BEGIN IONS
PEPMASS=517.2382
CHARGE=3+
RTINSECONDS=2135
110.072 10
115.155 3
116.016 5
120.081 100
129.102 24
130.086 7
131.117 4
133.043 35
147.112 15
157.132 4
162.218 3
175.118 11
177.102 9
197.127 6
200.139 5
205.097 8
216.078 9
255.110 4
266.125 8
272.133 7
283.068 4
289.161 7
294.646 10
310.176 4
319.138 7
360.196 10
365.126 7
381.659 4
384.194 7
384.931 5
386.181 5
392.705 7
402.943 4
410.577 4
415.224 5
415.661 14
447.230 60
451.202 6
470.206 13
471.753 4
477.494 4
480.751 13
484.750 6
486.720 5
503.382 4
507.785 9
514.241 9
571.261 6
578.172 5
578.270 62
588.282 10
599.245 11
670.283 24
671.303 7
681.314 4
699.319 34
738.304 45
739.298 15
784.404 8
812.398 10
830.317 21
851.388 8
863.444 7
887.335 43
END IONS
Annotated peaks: 110.07 [immonium H] | 120.08 [immonium F] | 133.04 [immonium C(cam)] | 175.12 [y1] | 266.13 [internal HQ] | 272.13 [y2-17] | 289.16 [y2] | 360.20 [y3] | 386.18 [b3] | 447.23 [y4] | 451.20 [internal HQGQ] | 486.72 [b8^2] | 514.24 [b4] | 571.26 [b5] | 578.27 [y5] | 681.31 [b6-18] | 699.32 [b6] | 738.30 [y6] | 784.40 [a7] | 812.40 [b7] | 851.39 [y7]
Peptide candidates:
1) FTHQGQIC[Carbamidomethyl]MSANR - 99%
Formula: C63H100N22O20S2 | Monoisotopic mass: 1548.6926 Da | Bonds covered: 10 of 12 | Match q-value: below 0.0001 | Taxon: Bacillus atrophaeus

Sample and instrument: Source species: Bacillus atrophaeus ATCC 9372. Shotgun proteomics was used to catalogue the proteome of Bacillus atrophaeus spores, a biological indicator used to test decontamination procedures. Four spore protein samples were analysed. Conditions of this sample: strain: ATCC 9372; material: spores; extract: SDS-PAGE single band, trypsin digest. The proteins underwent trypsin digestion. Run on Q Exactive HF.